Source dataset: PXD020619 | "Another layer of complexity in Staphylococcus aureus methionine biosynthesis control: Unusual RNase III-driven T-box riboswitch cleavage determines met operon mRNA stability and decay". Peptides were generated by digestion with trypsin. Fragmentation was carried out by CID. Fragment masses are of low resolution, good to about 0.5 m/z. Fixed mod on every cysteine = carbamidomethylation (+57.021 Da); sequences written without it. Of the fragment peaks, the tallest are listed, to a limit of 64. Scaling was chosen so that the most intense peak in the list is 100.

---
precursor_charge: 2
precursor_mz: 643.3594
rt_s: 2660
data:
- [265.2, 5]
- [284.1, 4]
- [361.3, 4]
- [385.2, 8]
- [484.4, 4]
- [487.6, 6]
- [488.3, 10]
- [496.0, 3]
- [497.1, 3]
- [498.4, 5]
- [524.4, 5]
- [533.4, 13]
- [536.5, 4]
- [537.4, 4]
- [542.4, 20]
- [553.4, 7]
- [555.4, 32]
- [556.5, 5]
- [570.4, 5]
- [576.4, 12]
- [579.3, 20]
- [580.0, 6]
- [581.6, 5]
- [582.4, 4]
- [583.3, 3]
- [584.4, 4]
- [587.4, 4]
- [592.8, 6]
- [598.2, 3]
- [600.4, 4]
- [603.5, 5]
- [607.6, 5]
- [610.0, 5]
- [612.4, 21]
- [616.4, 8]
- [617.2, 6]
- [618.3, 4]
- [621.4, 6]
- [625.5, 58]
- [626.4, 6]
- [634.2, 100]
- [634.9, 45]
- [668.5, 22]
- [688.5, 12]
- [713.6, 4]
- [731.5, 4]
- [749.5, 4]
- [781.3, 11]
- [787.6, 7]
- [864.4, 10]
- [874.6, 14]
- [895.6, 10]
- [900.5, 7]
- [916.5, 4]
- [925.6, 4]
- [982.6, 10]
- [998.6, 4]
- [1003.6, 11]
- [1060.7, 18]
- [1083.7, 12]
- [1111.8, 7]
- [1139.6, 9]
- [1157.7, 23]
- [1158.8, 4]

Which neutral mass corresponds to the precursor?
(m/z − 1.00728) × 2 = 1284.704 Da.

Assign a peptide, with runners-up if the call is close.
{"TTTSNLIGHTLK": "99%"}

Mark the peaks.
m/z 634.2: p-H2O++
m/z 555.4: y5
m/z 668.5: y6
m/z 542.4: y10++
m/z 533.4: y10-H2O++
m/z 1083.7: y10
m/z 982.6: y9
m/z 488.3: b5-NH3
m/z 895.6: y8
m/z 1139.6: b11
m/z 592.8: y11++
m/z 556.5: y5 iso1
m/z 498.4: y4
m/z 537.4: y5-H2O
m/z 361.3: y3
m/z 925.6: b9
m/z 618.3: b6
m/z 600.4: b6-H2O
m/z 998.6: a10
m/z 731.5: b7

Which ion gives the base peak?
m/z 634.2 = p-H2O++; the whole peptide after loss of water.

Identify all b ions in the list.
b6, b7, b9 and b11.